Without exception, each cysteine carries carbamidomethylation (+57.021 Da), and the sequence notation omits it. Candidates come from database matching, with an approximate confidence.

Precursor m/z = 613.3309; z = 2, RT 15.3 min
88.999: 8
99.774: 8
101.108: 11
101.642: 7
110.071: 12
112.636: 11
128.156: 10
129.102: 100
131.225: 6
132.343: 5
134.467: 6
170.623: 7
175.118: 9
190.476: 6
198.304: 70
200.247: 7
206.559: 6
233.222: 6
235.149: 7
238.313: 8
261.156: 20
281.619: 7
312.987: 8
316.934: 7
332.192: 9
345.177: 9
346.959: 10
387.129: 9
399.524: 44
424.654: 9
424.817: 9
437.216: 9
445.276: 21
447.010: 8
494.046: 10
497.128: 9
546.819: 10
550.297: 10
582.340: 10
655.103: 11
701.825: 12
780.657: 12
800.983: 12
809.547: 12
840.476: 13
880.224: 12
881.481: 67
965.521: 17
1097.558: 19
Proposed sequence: KSEPTTHLANK, 0.99
Modified residues: none; Calculated monoisotopic mass: 1224.6463 Da; Backbone bonds with an ion: 6 of 10; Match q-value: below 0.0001; Protein: Erythrocyte membrane protein, putative (A0A5K4F7L8); Observed mass: 1224.647 Da
Matched peaks: 101.108 is a(1) | 110.071 is immonium H | 129.102 is y(1)-H2O | 261.156 is y(2) | 332.192 is y(3) | 345.177 is b(3) | 437.216 is internal PTTH | 445.276 is y(4) | 550.297 is internal PTTHL | 582.340 is y(5) | 881.481 is y(8) | 1097.558 is y(10)

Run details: Organism: Schistosoma mansoni. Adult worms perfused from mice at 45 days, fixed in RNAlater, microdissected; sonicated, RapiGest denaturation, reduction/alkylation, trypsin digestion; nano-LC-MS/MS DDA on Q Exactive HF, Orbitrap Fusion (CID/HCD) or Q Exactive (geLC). Sample details: material: esophageal fragment; time: adult, 45 days after mouse infection. The protein sample was treated with trypsin for digestion.